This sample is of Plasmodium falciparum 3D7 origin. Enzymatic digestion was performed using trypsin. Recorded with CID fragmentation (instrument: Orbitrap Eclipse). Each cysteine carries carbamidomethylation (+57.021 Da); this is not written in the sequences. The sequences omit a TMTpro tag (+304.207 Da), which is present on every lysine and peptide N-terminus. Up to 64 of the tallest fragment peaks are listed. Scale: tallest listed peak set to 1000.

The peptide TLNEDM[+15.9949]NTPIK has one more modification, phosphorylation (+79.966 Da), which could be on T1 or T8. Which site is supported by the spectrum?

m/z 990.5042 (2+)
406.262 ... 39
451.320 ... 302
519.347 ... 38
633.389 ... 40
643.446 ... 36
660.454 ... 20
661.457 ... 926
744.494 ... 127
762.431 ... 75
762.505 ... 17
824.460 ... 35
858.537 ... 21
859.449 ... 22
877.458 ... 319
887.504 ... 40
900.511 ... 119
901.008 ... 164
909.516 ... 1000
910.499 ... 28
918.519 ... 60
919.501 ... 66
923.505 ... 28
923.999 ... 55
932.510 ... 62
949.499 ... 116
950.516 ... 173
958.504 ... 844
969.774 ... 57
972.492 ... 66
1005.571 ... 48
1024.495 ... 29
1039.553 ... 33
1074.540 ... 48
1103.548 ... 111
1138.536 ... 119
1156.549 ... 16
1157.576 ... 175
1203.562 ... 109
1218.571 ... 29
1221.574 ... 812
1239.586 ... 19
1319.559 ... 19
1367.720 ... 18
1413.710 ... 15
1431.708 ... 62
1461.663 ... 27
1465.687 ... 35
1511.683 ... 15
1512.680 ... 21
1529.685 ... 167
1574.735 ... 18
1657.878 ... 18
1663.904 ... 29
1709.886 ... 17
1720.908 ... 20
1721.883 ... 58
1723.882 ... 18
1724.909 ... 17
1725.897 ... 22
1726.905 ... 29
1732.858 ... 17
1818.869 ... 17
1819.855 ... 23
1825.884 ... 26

Modified at T8: TLNEDM[+15.9949]NT[+79.9663]PIK. b5 at 877.458, y6 at 1103.548 and b7 at 1138.536 can be matched with the modification on T8, but not with it on T1.

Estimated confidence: confident
Annotation: 451.320 y1 | 661.457 y3 | 1103.548 y6 | 1218.571 y7 | 1461.663 y9 | 1574.735 y10 | 406.262 b1 | 519.347 b2 | 633.389 b3 | 762.431 b4 | 877.458 b5 | 1024.495 b6 | 1138.536 b7 | 1319.559 b8 | 1529.685 b10 | 643.446 y3-H2O | 744.494 y4-H3PO4 | 824.460 y4-H2O | 858.537 y5-H3PO4 | 1005.571 y6-H3PO4 | 1039.553 y6-CH4SO | 859.449 b5-H2O | 1074.540 b7-CH4SO | 1221.574 b8-H3PO4 | 1431.708 b10-H3PO4 | 1465.687 b10-CH4SO | 1511.683 b10-H2O | 958.504 precursor-CH4SO 2+ | 1512.680 b10-H2O iso1